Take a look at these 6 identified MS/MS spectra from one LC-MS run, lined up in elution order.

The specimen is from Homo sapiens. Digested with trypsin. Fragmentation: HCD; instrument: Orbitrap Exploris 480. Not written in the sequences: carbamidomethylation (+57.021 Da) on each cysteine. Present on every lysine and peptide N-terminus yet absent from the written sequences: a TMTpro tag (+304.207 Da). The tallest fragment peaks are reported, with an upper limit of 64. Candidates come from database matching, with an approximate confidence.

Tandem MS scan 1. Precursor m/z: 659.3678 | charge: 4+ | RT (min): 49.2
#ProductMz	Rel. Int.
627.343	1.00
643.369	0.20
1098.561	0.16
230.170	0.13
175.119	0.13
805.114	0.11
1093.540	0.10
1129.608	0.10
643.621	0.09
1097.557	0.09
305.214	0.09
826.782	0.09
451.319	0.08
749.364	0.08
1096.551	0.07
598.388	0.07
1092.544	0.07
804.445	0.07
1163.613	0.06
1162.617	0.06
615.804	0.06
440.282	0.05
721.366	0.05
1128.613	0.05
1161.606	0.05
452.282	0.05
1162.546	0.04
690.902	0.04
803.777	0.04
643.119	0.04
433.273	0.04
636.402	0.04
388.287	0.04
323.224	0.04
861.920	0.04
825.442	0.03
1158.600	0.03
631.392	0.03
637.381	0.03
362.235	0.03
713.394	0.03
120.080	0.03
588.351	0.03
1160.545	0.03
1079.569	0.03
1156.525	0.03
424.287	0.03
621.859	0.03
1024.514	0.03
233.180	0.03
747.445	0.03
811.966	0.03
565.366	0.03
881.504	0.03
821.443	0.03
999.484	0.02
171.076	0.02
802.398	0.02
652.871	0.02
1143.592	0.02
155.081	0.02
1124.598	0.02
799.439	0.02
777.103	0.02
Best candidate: QTKVEGELEEM[Oxidation]ERK - 90%
Modified residues: oxidation on M11 | Formula: C94[13C]21H195N23[15N]6O37S | Error: -3.6 ppm | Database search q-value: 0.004 | Precursor neutral mass: 2633.442 Da
Fragment matches: intact tag = 305.21; b1 = 433.27; y1 = 451.32; parent-CH4SO^4 = 643.37; parent-CH4SO^4 13C = 643.62; b7^2 = 690.90; b8^2 = 747.45; b9^2 = 811.97

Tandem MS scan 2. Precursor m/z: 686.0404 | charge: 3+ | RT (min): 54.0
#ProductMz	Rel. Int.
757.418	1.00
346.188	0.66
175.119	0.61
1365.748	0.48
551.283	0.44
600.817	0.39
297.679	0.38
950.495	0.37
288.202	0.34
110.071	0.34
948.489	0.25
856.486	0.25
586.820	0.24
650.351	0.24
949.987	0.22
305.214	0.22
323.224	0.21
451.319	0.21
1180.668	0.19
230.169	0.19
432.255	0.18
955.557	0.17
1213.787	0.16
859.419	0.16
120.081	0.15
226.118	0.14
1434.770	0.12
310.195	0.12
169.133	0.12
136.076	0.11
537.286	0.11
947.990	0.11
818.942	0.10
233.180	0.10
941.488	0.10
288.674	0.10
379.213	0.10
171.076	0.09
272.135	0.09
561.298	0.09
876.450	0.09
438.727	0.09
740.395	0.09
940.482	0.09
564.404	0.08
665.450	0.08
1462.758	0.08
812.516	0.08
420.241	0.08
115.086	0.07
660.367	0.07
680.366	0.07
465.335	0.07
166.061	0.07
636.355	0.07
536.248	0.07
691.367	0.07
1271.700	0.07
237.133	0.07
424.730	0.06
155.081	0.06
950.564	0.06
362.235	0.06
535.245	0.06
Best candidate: DRDGQPQVVPVEGSLR - 99%
Modified residues: only the fixed ones | Formula: C81[13C]7H147N25[15N]2O29 | Error: -1.9 ppm | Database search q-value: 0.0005 | Precursor neutral mass: 2055.099 Da
Fragment matches: y1 = 175.12; int QP = 226.12; int RD = 272.14; y2 = 288.20; b2^2 = 288.67; intact tag = 305.21; b3^2 = 346.19; y7^2 = 379.21; b1 = 420.24; y4 = 432.26; b5^2 = 438.73; b7^2 = 551.28; y5 = 561.30; b8^2 = 600.82; b9^2 = 650.35; y6 = 660.37; parent-NH3^3 = 680.37; b3 = 691.37; y7-NH3 = 740.40; y7 = 757.42; y15^2 = 818.94; y8 = 856.49; b5-NH3 = 859.42; b5 = 876.45; y9 = 955.56; y11 = 1180.67; y13 = 1365.75; y14-H2O = 1462.76

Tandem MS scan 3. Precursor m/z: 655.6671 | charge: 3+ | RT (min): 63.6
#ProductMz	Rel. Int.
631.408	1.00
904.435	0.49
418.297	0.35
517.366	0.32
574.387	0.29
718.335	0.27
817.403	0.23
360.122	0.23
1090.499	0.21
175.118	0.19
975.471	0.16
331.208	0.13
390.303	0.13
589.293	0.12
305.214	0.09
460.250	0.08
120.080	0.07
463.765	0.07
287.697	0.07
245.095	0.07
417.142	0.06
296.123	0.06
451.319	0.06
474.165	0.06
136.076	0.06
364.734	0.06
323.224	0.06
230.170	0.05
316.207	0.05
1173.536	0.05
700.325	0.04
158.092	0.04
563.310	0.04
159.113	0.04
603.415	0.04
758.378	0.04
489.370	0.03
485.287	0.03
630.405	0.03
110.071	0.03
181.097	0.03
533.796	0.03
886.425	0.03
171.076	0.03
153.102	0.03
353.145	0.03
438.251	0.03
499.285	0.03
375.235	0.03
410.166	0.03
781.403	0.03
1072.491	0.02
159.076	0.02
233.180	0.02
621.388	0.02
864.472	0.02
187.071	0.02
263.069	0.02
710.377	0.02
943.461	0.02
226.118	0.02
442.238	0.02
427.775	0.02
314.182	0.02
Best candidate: LVGGPM[Oxidation]DASVEEEGVR - 99%
Modified residues: oxidation on M6 | Formula: C76[13C]7H138N20[15N]2O30S | Error: -2.6 ppm | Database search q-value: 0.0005 | Precursor neutral mass: 1963.979 Da
Fragment matches: y1-NH3 = 158.09; int AS = 159.08; y1 = 175.12; int DA = 187.07; int PM[Oxidation] = 245.10; int M[Oxidation]D = 263.07; intact tag = 305.21; y3-NH3 = 314.18; y3 = 331.21; int PM[Oxidation]D = 360.12; a1 = 390.30; int GPM[Oxidation]D = 417.14; b1 = 418.30; y4-H2O = 442.24; y4 = 460.25; a2 = 489.37; b2 = 517.37; b3 = 574.39; y5 = 589.29; a4 = 603.42; b4 = 631.41; y6-H2O = 700.33; y6 = 718.34; y7 = 817.40; y8-H2O = 886.43; y8 = 904.44; y9 = 975.47; y10-H2O = 1072.49; y10 = 1090.50; y11-CH4SO = 1173.54

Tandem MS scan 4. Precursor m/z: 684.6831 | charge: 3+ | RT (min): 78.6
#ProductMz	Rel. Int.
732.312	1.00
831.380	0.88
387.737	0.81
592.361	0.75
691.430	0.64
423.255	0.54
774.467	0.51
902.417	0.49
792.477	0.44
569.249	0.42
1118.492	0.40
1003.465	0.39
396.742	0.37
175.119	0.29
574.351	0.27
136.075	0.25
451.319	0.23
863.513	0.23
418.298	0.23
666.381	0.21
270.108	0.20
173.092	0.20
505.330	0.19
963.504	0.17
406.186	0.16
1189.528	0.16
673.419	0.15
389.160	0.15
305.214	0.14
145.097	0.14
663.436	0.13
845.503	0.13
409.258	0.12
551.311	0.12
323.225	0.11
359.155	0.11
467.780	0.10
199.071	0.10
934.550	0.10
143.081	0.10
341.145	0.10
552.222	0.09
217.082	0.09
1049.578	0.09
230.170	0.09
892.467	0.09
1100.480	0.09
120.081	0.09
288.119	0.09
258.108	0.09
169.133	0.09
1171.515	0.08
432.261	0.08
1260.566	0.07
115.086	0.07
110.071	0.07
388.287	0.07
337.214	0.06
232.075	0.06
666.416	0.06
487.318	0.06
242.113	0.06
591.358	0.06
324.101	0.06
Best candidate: LSSVTAADTAVYYCAR - 99%
Modified residues: only the fixed ones | Formula: C83[13C]7H143N21[15N]2O29S | Error: -2.1 ppm | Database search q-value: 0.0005 | Precursor neutral mass: 2051.027 Da
Fragment matches: int AA-CO = 115.09; Imm-Y = 136.08; int AA = 143.08; int TA-CO = 145.10; int TA = 173.09; y1 = 175.12; int DT-H2O = 199.07; int DT = 217.08; int CA = 232.08; int AAD = 258.11; int ADT-H2O = 270.11; int ADT = 288.12; intact tag = 305.21; int YC = 324.10; int TAAD = 359.16; y3-NH3 = 389.16; y3 = 406.19; b1 = 418.30; b2-H2O = 487.32; b2 = 505.33; y4-NH3 = 552.22; y4 = 569.25; b3-H2O = 574.35; b3 = 592.36; a4 = 663.44; b4-H2O = 673.42; b4 = 691.43; y5 = 732.31; b5-H2O = 774.47; b5 = 792.48; y6 = 831.38; b6-H2O = 845.50; b6 = 863.51; y7 = 902.42; b7 = 934.55; y8 = 1003.47; b8 = 1049.58; y9-H2O = 1100.48; y9 = 1118.49; y10-H2O = 1171.52; y10 = 1189.53; y11 = 1260.57

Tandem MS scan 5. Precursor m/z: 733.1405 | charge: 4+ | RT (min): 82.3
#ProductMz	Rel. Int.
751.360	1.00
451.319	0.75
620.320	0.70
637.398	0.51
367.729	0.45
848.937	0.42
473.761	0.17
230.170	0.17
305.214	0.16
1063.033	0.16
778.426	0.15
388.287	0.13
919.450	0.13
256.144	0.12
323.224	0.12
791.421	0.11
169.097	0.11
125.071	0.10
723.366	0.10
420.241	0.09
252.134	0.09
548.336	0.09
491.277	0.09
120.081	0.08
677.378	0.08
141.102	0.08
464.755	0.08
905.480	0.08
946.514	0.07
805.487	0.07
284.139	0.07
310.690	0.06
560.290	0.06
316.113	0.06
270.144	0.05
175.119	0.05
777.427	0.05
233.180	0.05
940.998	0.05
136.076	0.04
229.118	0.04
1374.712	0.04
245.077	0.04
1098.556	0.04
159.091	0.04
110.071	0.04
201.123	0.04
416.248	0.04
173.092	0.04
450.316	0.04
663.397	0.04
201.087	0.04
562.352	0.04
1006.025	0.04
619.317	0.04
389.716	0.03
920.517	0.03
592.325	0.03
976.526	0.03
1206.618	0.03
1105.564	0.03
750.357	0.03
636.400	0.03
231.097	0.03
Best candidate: DAEMPATEKDLAEDAPWK - 99%
Modified residues: only the fixed ones | Formula: C111[13C]21H208N24[15N]6O41S | Error: -1.1 ppm | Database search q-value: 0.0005 | Precursor neutral mass: 2928.533 Da
Fragment matches: int PA-CO = 141.10; Imm-W = 159.09; int PA = 169.10; int AT = 173.09; int AE = 201.09; int DL-CO = 201.12; int DL = 229.12; int TE = 231.10; int ED = 245.08; int PAT-H2O = 252.13; int PW-CO = 256.14; int PAT = 270.14; int PW = 284.14; intact tag = 305.21; y2-NH3^2 = 310.69; int AED = 316.11; y3^2 = 367.73; b1 = 420.24; y1 = 451.32; b2 = 491.28; int KD = 548.34; int EK = 562.35; a3 = 592.33; b3 = 620.32; y2 = 637.40; int TEK = 663.40; int EKD = 677.38; a4 = 723.37; b4 = 751.36; int TEKD = 778.43; b9^2 = 791.42; y4 = 805.49; b10^2 = 848.94; b11^2 = 905.48; b6 = 919.45; y5 = 920.52; b12^2 = 941.00; y11-H2O^2 = 946.51; b14^2 = 1063.03; b15^2 = 1098.56

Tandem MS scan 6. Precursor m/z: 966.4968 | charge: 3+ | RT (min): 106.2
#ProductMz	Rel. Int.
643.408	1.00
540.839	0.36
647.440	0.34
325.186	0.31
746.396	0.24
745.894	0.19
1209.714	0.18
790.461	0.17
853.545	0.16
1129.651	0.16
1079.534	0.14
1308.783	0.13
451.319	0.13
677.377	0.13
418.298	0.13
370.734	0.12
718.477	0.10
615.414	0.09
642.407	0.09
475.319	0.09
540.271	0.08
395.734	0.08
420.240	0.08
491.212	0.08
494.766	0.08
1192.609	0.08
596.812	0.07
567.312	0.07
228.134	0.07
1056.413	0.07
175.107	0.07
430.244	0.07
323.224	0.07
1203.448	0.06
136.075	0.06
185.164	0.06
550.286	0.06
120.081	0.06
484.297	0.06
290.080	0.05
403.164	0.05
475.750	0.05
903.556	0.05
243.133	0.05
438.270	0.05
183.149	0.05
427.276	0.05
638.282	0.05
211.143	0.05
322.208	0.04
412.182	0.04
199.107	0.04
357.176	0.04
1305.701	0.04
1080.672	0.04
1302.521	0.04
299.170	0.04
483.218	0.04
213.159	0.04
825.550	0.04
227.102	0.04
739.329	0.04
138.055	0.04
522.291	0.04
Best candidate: LGPAPLNLEVPTYEFTSDDM[Oxidation]VIVG - 90%
Modified residues: oxidation on M20 | Formula: C125[13C]7H206N26[15N]2O42S | Error: -1.9 ppm | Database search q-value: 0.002 | Precursor neutral mass: 2896.469 Da
Fragment matches: Imm-F = 120.08; Imm-Y = 136.08; y2 = 175.11; int PLN = 325.19; int NLE = 357.18; b1 = 418.30; int PLNL = 438.27; b2 = 475.32; int PTYE = 491.21; int PLNLE = 567.31; a4 = 615.41; int PTYEF = 638.28; b4 = 643.41; int PTYEFT = 739.33; a6 = 825.55; b6 = 853.55; b8 = 1080.67; b9 = 1209.71; b10 = 1308.78